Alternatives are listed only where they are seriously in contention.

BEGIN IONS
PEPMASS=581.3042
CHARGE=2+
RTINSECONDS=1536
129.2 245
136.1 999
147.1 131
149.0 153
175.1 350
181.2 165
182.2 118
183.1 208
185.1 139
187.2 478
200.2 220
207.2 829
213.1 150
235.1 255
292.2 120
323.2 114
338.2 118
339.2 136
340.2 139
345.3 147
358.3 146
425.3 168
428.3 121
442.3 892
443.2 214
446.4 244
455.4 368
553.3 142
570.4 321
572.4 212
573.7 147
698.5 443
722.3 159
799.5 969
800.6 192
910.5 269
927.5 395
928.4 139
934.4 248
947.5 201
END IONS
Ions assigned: Imm-Y 136.1; y(1) 175.1; a(2) 207.2; b(2) 235.1; y(3) 345.3; y(4)-NH3 425.3; y(4) 442.3; y(4) M+1 443.2; y(8)-H2O²⁺ 455.4; y(5)-NH3 553.3; y(5) 570.4; p-H2O²⁺ 572.4; y(6) 698.5; y(7) 799.5; y(7) M+1 800.6; y(8)-NH3 910.5; y(8) 927.5; y(8) M+1 928.4
Match: AYQTQQPGLR
Reliability: confident
Matched intensity: 65%; Cleavages seen: 7 of 9; Protein's organism: Mycolicibacterium smegmatis; Residues the ladder does not order: A1-Y2, G8-L9

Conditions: The origin of the sample is Mycolicibacterium smegmatis. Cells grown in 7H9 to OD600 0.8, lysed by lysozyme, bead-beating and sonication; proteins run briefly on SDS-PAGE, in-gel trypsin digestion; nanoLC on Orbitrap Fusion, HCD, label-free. Sample conditions: material: whole cells; medium: Middlebrook 7H9; time: mid-exponential phase (OD600 0.8); genotype: wild type. Protein cleavage by trypsin. The experiment used Orbitrap Fusion as its mass spectrometer. Expect fragment mass errors of up to 0.5 m/z.